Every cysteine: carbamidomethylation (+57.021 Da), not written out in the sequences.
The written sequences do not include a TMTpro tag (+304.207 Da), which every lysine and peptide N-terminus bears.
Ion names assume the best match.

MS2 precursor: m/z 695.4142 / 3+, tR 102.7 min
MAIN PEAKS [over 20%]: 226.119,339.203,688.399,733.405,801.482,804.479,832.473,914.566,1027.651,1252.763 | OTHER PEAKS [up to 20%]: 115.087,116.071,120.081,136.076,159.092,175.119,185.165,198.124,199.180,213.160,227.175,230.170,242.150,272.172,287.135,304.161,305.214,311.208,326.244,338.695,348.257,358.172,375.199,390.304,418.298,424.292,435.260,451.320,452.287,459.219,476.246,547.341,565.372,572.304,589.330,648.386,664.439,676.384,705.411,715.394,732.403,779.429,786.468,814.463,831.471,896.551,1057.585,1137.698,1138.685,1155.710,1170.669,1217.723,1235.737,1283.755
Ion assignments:
y1 175.119
internal IV-CO 185.165
internal PQ-CO 198.124
internal LL-CO 199.180
internal IV 213.160
internal PQ 226.119
internal LL 227.175
internal QL 242.150
y2-NH3 287.135
y2 304.161
cleaved tag 305.214
internal LIV 326.244
internal PQL 339.203
y3-NH3 358.172
y3 375.199
a1 390.304
b1 418.298
internal PQLL 452.287
y4-NH3 459.219
y4 476.246
b2 547.341
internal PQLLI 565.372
y5-NH3 572.304
y5 589.330
a3 648.386
internal PQLLIV 664.439
b3 676.384
y6 688.399
a4 705.411
b4-H2O 715.394
b4 733.405
y7 801.482
a5 804.479
b5-H2O 814.463
b5 832.473
y8-H2O 896.551
y8 914.566
y9 1027.651
b7 1057.585
y10-H2O 1137.698
y10-NH3 1138.685
y10 1155.710
b8 1170.669
y11-NH3 1235.737
y11 1252.763
b9 1283.755
Top candidate: IEEGVPQLLIVLTAER (0.99)
Modifications: only the fixed ones
Precursor mass error: -0.3 ppm
Bond coverage: 15 of 15
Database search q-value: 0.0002
Residues whose order the peaks leave open: none

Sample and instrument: The biological material was derived from Rattus norvegicus. The sample: material: hippocampus; time: aged (70 weeks old at start); tmt mix: ethanol gavage and water gavage rats; fraction: 8. Digestion protease: trypsin. Instrument of acquisition: Q Exactive HF.